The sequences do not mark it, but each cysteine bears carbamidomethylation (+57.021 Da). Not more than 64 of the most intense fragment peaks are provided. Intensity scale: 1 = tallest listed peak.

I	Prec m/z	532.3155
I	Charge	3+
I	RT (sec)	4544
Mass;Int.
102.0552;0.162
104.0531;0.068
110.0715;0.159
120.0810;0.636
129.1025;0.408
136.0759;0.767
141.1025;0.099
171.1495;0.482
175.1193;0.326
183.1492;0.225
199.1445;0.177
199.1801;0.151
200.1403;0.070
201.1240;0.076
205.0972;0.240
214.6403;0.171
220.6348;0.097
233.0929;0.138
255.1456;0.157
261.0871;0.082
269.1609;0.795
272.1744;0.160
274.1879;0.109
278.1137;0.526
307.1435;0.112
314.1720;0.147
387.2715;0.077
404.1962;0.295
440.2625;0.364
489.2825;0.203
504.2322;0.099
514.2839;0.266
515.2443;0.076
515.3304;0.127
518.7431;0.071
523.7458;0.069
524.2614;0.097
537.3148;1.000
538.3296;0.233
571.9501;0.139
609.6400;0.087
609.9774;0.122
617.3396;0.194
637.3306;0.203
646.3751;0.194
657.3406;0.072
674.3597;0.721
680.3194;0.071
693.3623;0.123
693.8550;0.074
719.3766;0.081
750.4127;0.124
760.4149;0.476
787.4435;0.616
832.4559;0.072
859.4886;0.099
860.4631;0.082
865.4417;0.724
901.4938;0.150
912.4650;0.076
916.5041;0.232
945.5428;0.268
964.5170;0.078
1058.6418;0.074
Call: LLGKFELSGIPPAPR (prob. 90%)
Bonds covered: 5 of 14 | Precursor neutral mass: 1593.925 Da | Stretches of unproven order: L1-G9, P12-A13
Assignments:
- y5, 537.31
- y5 2+, 269.16
- imm(F), 120.08
- y4, 440.26
- y1, 175.12
- b9, 945.54
- imm(E), 102.06
- y2, 272.17
- y2-NH3, 255.15
- a2, 199.18
- y4 2+, 220.63
Likely co-fragmented peptide: VVDIVDTFR/2 at m/z 532.29, with b2 199.14, b3 314.17, y5 637.33, y6 750.41, y7 865.44, y8 964.52

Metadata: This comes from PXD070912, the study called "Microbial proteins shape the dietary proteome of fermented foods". Experimental condition: material: tempeh; extract: SDS lysate, S-Trap tryptic peptides. The protein sample was treated with trypsin for digestion. Spectra were recorded on Orbitrap Exploris 480 using HCD fragmentation.